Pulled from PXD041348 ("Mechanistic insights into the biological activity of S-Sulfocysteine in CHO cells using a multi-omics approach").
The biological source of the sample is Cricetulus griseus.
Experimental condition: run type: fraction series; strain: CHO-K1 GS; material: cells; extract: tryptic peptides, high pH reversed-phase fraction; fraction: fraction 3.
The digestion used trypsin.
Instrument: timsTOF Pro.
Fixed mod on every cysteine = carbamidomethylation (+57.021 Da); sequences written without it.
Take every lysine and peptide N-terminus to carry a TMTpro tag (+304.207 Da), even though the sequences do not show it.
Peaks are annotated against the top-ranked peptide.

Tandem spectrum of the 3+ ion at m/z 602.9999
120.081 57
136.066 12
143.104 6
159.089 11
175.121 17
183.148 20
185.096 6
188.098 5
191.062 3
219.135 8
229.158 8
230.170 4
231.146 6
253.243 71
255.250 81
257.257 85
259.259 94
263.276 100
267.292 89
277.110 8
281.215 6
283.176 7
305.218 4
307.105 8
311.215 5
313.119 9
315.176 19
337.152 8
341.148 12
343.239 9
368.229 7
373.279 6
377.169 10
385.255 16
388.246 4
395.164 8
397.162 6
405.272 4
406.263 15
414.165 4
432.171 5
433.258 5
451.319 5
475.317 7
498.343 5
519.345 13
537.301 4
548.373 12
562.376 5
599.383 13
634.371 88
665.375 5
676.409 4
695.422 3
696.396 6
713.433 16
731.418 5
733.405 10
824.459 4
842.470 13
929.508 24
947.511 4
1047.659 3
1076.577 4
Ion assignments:
- 120.081: immonium F
- 175.121: y1+
- 368.229: y3-NH3+
- 385.255: y3+
- 406.263: b1+
- 432.171: int. SENT
- 498.343: y4+
- 519.345: b2+
- 599.383: y5+
- 634.371: b3+
- 695.422: y6-H2O+
- 696.396: y6-NH3+
- 713.433: y6+
- 731.418: b4+
- 824.459: y7-H2O+
- 842.470: y7+
- 929.508: y8+
- 947.511: b6-H2O+
- 1076.577: y9+
Best match: TLDPFSENTIPLR
Match confidence: 0.99
Modifications: only the fixed ones | Intensity explained: 28% | Bond coverage: 11 of 12 | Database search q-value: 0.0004 | From protein: Protein-glutamine gamma-glutamyltransferase 2 (Tgm2, G3GXZ0) | Residues: 532-544 | Neutral mass: 1805.978 Da